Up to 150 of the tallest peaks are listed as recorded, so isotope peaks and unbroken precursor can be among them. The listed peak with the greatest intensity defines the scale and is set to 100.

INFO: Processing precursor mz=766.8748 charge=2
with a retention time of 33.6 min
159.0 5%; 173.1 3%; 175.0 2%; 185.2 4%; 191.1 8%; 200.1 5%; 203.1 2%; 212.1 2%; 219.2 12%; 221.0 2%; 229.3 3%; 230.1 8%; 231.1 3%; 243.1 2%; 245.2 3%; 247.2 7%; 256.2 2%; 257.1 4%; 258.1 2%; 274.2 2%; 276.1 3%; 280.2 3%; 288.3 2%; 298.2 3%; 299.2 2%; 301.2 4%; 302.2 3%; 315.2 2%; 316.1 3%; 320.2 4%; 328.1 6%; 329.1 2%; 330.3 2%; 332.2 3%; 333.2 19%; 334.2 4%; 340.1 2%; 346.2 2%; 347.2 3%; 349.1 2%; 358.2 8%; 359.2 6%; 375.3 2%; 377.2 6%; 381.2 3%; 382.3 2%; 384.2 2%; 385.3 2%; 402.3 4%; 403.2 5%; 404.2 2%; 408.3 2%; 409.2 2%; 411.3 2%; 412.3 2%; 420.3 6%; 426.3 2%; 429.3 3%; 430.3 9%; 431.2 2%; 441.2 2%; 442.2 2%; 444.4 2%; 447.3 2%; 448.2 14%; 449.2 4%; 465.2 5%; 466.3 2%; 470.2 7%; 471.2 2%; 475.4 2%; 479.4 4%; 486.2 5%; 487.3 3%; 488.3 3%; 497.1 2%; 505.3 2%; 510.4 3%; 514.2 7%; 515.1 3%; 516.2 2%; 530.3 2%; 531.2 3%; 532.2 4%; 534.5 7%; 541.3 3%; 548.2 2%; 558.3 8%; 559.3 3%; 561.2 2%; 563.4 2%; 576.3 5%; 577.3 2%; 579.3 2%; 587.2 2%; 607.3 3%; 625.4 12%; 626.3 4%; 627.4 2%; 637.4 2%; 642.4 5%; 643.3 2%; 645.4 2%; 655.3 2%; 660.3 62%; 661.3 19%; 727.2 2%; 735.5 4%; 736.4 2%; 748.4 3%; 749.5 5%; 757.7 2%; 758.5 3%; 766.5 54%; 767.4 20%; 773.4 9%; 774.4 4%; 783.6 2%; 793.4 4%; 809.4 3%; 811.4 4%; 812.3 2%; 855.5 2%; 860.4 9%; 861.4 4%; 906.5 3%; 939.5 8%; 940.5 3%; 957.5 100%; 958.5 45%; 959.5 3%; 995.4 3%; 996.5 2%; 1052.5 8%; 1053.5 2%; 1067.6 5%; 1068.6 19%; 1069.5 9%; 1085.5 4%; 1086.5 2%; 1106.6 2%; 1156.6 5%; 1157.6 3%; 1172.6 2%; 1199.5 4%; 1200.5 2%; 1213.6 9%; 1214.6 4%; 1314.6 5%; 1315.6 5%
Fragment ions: {"333.2": "y2 +WK", "563.4": "y4 +DD", "660.3": "y5 +P", "773.4": "y6 +L", "860.4": "y7 +S", "957.5": "y8 +P", "1156.6": "y10 +AQ", "1213.6": "y11 +G", "1314.6": "y12 +T", "219.2": "b2 +FA", "320.2": "b3 +T", "377.2": "b4 +G", "576.3": "b6 +AQ", "315.2": "y2-H2O", "939.5": "y8-H2O", "558.3": "b6-H2O", "655.3": "b7-H2O", "855.5": "b9-H2O", "191.1": "a2", "420.3": "a5", "430.3": "b5-H2O or y3-H2O", "448.2": "y3 or b5", "1068.6": "b11-NH3 or y9-NH3", "577.3": "b6 13C", "661.3": "y5 13C", "774.4": "y6 13C", "861.4": "y7 13C", "958.5": "y8 13C", "1157.6": "y10 13C", "1214.6": "y11 13C", "1315.6": "y12 13C"}
Candidate: FATGAQPSLPDDWK
Confidence in the match: 0.99
Mods: none; Calculated mass: 1531.7307 Da; Bonds covered: 9 of 13; Precursor neutral mass: 1531.735 Da; Order not fixed by the main ion series: F1-A2, A5-Q6, W13-K14

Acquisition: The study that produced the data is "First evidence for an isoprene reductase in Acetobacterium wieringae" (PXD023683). Sample conditions: organism: enrichment culture (Acetobacterium wieringae and Comamonas sp.); material: cells; medium: H2/bicarbonate minimal medium; treatment: no isoprene; time: 10 days. Enzyme used for proteolysis: trypsin. For these measurements the instrument was Orbitrap Fusion Lumos and fragmentation was done by HCD. Fragments were measured at unit resolution, so match them within 0.5 m/z.